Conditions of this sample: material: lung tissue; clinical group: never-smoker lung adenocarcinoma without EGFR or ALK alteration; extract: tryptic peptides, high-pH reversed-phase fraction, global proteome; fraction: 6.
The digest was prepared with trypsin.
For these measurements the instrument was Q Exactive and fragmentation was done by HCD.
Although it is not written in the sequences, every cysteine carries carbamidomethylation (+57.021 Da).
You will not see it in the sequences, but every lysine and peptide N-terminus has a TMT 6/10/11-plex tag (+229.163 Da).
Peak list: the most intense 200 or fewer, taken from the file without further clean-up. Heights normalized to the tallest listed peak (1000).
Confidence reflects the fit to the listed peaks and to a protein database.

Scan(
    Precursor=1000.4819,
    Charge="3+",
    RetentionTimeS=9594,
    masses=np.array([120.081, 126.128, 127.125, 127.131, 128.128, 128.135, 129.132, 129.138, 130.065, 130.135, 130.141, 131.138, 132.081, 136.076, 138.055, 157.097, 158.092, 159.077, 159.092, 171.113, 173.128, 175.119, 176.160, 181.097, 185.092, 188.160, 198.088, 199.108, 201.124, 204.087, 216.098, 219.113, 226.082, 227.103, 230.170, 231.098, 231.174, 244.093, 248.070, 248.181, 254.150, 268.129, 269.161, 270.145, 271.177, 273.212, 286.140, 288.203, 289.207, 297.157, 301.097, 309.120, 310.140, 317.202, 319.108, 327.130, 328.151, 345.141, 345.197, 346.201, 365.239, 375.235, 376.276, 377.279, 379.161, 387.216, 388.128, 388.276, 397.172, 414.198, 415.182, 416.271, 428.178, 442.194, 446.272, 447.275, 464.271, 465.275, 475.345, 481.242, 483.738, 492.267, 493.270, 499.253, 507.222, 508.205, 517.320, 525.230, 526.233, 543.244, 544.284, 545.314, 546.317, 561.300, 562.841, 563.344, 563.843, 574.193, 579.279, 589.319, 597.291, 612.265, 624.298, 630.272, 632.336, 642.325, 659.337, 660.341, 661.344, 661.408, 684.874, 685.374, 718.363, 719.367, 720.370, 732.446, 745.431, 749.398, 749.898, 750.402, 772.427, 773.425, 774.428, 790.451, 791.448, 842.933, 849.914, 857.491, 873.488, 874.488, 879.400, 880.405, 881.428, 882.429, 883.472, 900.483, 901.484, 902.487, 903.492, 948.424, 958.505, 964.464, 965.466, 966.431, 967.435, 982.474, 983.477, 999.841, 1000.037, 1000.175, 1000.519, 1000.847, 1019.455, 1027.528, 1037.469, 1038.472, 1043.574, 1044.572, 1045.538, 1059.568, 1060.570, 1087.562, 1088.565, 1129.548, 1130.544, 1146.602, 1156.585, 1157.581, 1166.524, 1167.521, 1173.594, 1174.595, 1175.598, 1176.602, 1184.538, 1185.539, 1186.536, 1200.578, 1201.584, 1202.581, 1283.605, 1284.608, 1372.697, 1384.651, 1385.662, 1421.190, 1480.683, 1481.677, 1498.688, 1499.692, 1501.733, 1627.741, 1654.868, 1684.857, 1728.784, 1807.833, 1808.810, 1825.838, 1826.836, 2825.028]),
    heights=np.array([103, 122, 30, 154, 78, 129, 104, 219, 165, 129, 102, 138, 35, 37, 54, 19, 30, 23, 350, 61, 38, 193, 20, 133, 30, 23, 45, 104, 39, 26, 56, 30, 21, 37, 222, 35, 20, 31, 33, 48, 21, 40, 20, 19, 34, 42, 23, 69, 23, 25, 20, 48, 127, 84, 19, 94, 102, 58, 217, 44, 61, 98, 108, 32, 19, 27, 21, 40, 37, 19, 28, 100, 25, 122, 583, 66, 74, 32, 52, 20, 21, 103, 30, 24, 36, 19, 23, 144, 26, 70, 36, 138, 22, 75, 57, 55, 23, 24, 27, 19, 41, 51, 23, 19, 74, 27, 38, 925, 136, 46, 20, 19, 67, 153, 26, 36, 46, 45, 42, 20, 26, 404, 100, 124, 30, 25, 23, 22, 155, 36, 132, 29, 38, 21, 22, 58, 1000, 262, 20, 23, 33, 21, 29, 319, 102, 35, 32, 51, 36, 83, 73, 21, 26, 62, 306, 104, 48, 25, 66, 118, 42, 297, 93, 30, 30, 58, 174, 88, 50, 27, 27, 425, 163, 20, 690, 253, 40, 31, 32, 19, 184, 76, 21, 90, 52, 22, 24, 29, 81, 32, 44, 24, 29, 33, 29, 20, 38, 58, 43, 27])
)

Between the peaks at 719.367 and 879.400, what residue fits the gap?
The spacing of 160.033 matches cysteine (C) with carbamidomethylation, whose residue mass is 160.031.

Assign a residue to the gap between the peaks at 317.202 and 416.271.
The observed gap, 99.069, agrees with the residue mass of valine (V), 99.068.

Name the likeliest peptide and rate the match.
- SVEDLQWSPTENTVFASCSADASIR - confident, 99%

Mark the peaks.
ion	m/z
imm F	120.081
tag reporter	126.128
tag reporter	127.125
tag reporter	127.131
tag reporter	128.128
tag reporter	128.135
tag reporter	129.132
tag reporter	129.138
tag reporter	130.135
tag reporter	130.141
tag reporter	131.138
int SP-CO	157.097
y1-NH3	158.092
int AS	159.077
imm W	159.092
int PT-CO	171.113
int TV-CO	173.128
y1	175.119
int PT-H2O	181.097
int SP	185.092
int NT-H2O	198.088
int PT	199.108
int TV	201.124
int NT	216.098
int FA	219.113
int EN-H2O	226.082
cleaved tag	230.170
int TE	231.098
cleaved tag M+1	231.174
int EN	244.093
int SC	248.070
int SPT-H2O	268.129
y2-NH3	271.177
int SPT	286.140
y2	288.203
y2 M+1	289.207
int ASC-H2O	301.097
int PTE-H2O	310.140
b1	317.202
int ASC	319.108
int TEN-H2O	327.130
int PTE	328.151
int TEN	345.141
y3	375.235
a2	388.276
int SPTE	415.182
b2	416.271
int PTEN	442.194
y4	446.272
y4 M+1	447.275
a3	517.320
int PTENT	543.244
b3	545.314
b3 M+1	546.317
y5	561.300
y6	632.336
b4-H2O	642.325
b4	660.341
b4 M+1	661.344
y7	719.367
y7 M+1	720.370
a5	745.431
b5	773.425
b5 M+1	774.428
a6	873.488
a6 M+1	874.488
y8	879.400
y8 M+1	880.405
b6-H2O	883.472
b6	901.484
b6 M+1	902.487
b6 M+2	903.492
y9-H2O	948.424
y9	966.431
y9 M+1	967.435
y10-H2O	1019.455
y10	1037.469
y10 M+1	1038.472
a7	1059.568
a7 M+1	1060.570
b7	1087.562
b7 M+1	1088.565
a8	1146.602
b8-H2O	1156.585
b8-H2O M+1	1157.581
y11-H2O	1166.524
y11-H2O M+1	1167.521
b8	1174.595
b8 M+1	1175.598
b8 M+2	1176.602
y11	1184.538
y11 M+1	1185.539
y11 M+2	1186.536
y12	1283.605
y12 M+1	1284.608
b10	1372.697
y13	1384.651
y13 M+1	1385.662
y14-H2O	1480.683
y14-NH3	1481.677
y14	1498.688
y14 M+1	1499.692
b11	1501.733
y15	1627.741
y16	1728.784
y17-H2O	1807.833
y17-NH3	1808.810
y17	1825.838
y17 M+1	1826.836

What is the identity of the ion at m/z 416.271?
Peak m/z 416.271 -> b2: the first 2 residues (SV), charge 1+.

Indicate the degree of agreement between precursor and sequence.
The calculated m/z is 1000.4800, so the error is +1.9 ppm.

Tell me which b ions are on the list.
b1, b2, b3, b4, b5, b6, b7, b8, b10 and b11.

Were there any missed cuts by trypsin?
No site was missed.